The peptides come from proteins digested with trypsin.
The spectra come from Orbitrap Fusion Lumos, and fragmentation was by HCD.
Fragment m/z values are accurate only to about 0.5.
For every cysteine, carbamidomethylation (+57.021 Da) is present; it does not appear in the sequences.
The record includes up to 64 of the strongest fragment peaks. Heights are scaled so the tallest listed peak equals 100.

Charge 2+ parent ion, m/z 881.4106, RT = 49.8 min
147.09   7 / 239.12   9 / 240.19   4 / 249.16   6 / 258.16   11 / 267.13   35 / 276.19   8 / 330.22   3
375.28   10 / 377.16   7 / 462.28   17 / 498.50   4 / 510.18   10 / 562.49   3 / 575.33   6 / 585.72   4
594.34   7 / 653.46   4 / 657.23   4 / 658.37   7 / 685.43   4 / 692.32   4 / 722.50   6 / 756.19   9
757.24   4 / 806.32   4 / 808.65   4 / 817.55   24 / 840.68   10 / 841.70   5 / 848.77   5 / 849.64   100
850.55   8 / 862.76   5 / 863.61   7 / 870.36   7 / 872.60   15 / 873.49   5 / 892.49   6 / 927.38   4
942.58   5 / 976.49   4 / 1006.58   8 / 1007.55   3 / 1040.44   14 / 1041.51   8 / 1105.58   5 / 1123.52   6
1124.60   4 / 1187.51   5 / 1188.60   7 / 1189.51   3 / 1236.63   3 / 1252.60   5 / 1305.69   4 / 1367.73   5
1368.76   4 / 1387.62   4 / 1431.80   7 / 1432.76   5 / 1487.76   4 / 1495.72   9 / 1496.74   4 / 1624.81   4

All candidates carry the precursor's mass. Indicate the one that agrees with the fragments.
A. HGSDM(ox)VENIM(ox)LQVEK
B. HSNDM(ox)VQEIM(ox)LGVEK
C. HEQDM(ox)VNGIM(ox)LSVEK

C, that is, HEQDM(ox)VNGIM(ox)LSVEK. Matched fragment ions of the b and y series: 6 for A, 7 for B and 24 for C.

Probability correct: 0.99
Assignments:
m/z 147.09: y1
m/z 276.19: y2
m/z 375.28: y3
m/z 462.28: y4
m/z 575.33: y5
m/z 722.50: y6
m/z 892.49: y8
m/z 1006.58: y9
m/z 1105.58: y10
m/z 1252.60: y11
m/z 1367.73: y12
m/z 1495.72: y13
m/z 1624.81: y14
m/z 267.13: b2
m/z 510.18: b4
m/z 657.23: b5
m/z 756.19: b6
m/z 870.36: b7
m/z 927.38: b8
m/z 1040.44: b9
m/z 1187.51: b10
m/z 1387.62: b12
m/z 258.16: y2-H2O
m/z 817.55: y7-H2O
m/z 249.16: b2-H2O
m/z 377.16: b3-H2O
m/z 239.12: a2
m/z 872.60: precursor-H2O 2+
m/z 757.24: b6 isotope
m/z 1007.55: y9 isotope
m/z 1041.51: b9 isotope
m/z 1368.76: y12 isotope
m/z 1496.74: y13 isotope